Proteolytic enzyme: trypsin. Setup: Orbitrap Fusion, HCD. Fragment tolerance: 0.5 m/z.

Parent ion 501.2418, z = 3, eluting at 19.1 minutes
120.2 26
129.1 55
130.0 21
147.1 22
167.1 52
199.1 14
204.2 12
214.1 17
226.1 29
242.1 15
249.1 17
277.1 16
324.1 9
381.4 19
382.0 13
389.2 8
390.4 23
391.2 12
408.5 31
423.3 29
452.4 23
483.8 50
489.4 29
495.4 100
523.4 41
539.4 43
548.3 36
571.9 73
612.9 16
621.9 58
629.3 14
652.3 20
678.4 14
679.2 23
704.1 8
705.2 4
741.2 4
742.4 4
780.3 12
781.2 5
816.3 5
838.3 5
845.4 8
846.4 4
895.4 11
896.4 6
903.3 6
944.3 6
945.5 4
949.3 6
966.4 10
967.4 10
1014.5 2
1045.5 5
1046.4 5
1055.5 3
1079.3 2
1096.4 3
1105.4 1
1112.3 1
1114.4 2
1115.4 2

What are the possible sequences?
QMFEADKDRFSK, probability 0.99

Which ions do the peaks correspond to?
120.2 = F immonium | 129.1 = y(1)-H2O | 147.1 = y(1) | 204.2 = b(3) 2+ | 242.1 = b(2)-H2O | 381.4 = y(3) | 389.2 = b(3)-H2O | 483.8 = y(8) 2+ | 495.4 = precursor-H2O 3+ | 539.4 = y(9)-H2O 2+ | 548.3 = y(9) 2+ | 612.9 = y(10)-H2O 2+ | 621.9 = y(10) 2+ | 652.3 = y(5) | 678.4 = b(11) 2+ or y(11)-H2O 2+ | 780.3 = y(6) | 781.2 = y(6) iso1 | 895.4 = y(7) | 896.4 = y(7) iso1 | 966.4 = y(8)

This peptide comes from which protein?
Glucose-6-phosphate isomerase (gpi.S, Q6GP33), residues 27 to 38 (shared; other genes: 1).

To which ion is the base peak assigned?
m/z 495.4, ion precursor-H2O 3+, the whole peptide after loss of water.

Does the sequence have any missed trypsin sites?
2, C-terminal to K7 and R9.

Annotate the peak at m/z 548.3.
The m/z 548.3 peak is y(9) 2+, meaning the last 9 residues (EADKDRFSK), charge 2+.